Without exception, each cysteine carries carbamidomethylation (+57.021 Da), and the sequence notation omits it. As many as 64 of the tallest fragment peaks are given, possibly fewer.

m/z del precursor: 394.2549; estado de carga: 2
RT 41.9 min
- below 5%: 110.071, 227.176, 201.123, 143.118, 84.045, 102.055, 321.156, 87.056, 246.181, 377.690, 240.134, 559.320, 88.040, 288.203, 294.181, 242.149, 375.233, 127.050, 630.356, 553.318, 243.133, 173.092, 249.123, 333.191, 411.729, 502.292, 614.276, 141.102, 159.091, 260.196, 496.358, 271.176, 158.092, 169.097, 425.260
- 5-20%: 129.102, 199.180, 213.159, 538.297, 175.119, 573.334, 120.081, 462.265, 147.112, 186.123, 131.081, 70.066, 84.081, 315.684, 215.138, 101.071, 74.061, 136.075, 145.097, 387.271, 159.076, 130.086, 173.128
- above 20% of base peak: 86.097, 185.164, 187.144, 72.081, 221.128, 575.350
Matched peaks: 175.119 is y1, 288.203 is y2, 375.233 is y3, 462.265 is y4, 575.350 is y5, 213.159 is b2, 158.092 is y1-17, 271.176 is y2-17, 185.164 is a2, 173.128 is internal IS-28, 199.180 is internal LI-28, 201.123 is internal IS, 227.176 is internal LI, 72.081 is V immonium, 86.097 is L/I immonium
Putative peptide: VLISSLR - secure
Elemental formula: C35H66N10O10 | Calculated mass: 786.4963 Da | Error: -1.4 ppm | Explained intensity: 46% | Backbone bonds with an ion: 5 of 6 | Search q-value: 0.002

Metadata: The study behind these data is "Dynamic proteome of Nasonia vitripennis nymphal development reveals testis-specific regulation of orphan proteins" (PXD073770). Material from Nasonia vitripennis was analysed. Proteins were digested with trypsin. Instrument of acquisition: Q Exactive HF.